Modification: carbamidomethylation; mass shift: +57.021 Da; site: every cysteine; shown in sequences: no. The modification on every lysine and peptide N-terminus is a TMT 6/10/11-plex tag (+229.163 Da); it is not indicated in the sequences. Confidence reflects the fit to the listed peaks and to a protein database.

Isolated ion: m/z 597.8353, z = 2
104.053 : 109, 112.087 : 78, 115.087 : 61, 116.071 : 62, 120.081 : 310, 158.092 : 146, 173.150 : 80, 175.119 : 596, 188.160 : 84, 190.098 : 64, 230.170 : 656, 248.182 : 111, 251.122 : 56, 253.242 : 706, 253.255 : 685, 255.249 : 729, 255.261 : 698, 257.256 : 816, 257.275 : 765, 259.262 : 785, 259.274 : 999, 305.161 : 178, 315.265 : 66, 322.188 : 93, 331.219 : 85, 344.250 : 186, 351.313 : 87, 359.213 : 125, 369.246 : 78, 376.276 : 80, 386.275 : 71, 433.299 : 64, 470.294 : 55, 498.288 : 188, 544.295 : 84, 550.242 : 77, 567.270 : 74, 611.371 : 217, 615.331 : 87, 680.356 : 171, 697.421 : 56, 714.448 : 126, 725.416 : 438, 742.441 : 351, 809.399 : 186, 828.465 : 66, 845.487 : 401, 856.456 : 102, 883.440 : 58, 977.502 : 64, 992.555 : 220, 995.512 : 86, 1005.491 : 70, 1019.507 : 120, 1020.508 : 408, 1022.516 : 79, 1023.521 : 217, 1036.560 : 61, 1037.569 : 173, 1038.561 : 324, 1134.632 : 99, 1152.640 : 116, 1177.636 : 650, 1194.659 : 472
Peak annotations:
mz,ion
175.119,y1 +R
322.188,y2 +F
567.270,y4 +NM
680.356,y5 +L
809.399,y6 +E
386.275,b1 +R
742.441,b4 +ELN
158.092,y1-NH3
305.161,y2-NH3
550.242,y4-NH3
498.288,b2-NH3
611.371,b3-NH3
725.416,b4-NH3
856.456,b5-NH3
714.448,a4
1194.659,p
104.053,immonium M
112.087,immonium R-NH3
120.081,immonium F
230.170,whole tag
Suggested sequence: RELNMFR
Est. probability: 0.99
Mods: only the fixed ones; Formula: C49[13C]4H88N15[15N]O13S; Theoretical neutral mass: 1193.6542 Da; Precursor error: +1.5 ppm; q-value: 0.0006; From protein: Vitellogenin (MGAL_10B083961, A0A8B6F3S5); Position in protein: 2135-2141; Organism: Mytilus galloprovincialis; Measured neutral mass: 1193.656 Da; Residues the ladder does not order: none

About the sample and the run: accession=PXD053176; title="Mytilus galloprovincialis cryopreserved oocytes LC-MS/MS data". Taxonomy: Mytilus galloprovincialis. Sample conditions: material: oocytes; multiplexed conditions: seawater control, DMSO 1.5 M, ethylene glycol 1.5 M, each cryoprotectant with flash freezing or monitored slow freezing; fraction: 6. The digest was prepared with trypsin. Instrument used: LTQ Orbitrap Elite.